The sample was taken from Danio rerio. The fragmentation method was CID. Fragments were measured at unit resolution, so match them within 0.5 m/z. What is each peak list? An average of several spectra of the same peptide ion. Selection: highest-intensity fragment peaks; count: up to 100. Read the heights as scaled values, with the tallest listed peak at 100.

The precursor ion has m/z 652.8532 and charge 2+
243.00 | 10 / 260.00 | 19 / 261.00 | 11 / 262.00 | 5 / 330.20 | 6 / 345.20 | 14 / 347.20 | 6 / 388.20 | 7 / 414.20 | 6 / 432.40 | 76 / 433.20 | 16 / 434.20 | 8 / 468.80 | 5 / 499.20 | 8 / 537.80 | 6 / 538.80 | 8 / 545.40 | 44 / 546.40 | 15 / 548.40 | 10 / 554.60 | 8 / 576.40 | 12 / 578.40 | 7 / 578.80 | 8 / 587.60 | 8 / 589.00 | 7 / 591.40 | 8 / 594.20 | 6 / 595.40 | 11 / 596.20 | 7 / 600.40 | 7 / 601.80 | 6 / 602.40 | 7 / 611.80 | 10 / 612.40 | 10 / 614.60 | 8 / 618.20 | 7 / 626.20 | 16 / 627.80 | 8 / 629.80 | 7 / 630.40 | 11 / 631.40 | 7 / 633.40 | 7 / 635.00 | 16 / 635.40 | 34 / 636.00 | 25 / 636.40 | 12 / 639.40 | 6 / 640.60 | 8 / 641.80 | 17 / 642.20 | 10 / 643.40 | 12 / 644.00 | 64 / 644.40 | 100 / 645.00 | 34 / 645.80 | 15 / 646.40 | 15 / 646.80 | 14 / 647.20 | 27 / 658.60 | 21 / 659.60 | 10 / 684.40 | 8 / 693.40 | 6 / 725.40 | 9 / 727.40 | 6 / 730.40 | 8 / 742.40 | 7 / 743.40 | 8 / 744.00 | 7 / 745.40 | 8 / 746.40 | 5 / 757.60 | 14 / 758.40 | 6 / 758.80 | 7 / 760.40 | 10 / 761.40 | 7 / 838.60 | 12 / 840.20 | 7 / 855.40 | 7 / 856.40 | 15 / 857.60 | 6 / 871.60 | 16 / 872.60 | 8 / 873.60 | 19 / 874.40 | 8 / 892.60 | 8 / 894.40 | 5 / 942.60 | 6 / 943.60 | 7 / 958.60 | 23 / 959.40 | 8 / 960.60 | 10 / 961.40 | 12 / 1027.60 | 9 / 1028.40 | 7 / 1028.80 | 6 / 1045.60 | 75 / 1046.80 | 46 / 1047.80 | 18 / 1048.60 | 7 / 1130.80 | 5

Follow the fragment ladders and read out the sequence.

Precursor m/z = 652.8532, charge = 2+, neutral mass = 1303.692 Da.

The y ions, taken from the C-terminus, build up from water plus a proton (19.018):
y? 345.20: +326.18 = maybe Y + Y
y? 432.40: +87.20 = S
y? 545.40: +113.00 = L/I
y? 658.60: +113.20 = L/I
y? 757.60: +99.00 = V
y? 871.60: +114.00 = N
y? 958.60: +87.00 = S
y? 1045.60: +87.00 = S
Interval from the last y ion to the full peptide (MH+): 259.10 = maybe C + R, or K/Q + M; order not shown

The b ions, taken from the N-terminus, build up from a proton (1.007):
b2 260.00: +258.99 = maybe C + R, or K/Q + M; order not shown
b3 347.20: +87.20 = S
b5 548.40: +201.20 = maybe N + S; order not shown
b6 647.20: +98.80 = V
b7 760.40: +113.20 = L/I
b8 873.60: +113.20 = L/I
b9 960.60: +87.00 = S
b11 1130.80: +170.20 = maybe A + V, or G + L/I; order not shown
From the end of the b ladder to the whole peptide (MH+, less water): 155.89 = R

Combined: <gap 258.99>SSNVLLS<gap 170.20>R. These steps give only the mass of each gap. Read L as L or I.

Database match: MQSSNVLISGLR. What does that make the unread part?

MQ weighs 259.099, for the gap of 258.99.
GL weighs 170.106, for the gap of 170.20.
The peptide's calculated mass is 1303.692 Da.

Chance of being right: 99%
Ion assignments:
243.00	b2-NH3
260.00	b2
330.20	b3-NH3
345.20	y3
347.20	b3
414.20	y4-H2O
432.40	y4
433.20	y4 isotope
545.40	y5
546.40	y5 isotope
548.40	b5
587.60	y11 2+
644.00	p-H2O 2+
647.20	b6
658.60	y6
659.60	y6 isotope
742.40	b7-H2O
743.40	b7-NH3
757.60	y7
758.40	y7 isotope
760.40	b7
855.40	b8-H2O
856.40	b8-NH3
857.60	b8-NH3 isotope
871.60	y8
872.60	y8 isotope
873.60	b8
874.40	b8 isotope
942.60	b9-H2O
943.60	b9-NH3
958.60	y9
959.40	y9 isotope
960.60	b9
1027.60	y10-H2O
1028.40	y10-H2O isotope
1045.60	y10
1130.80	b11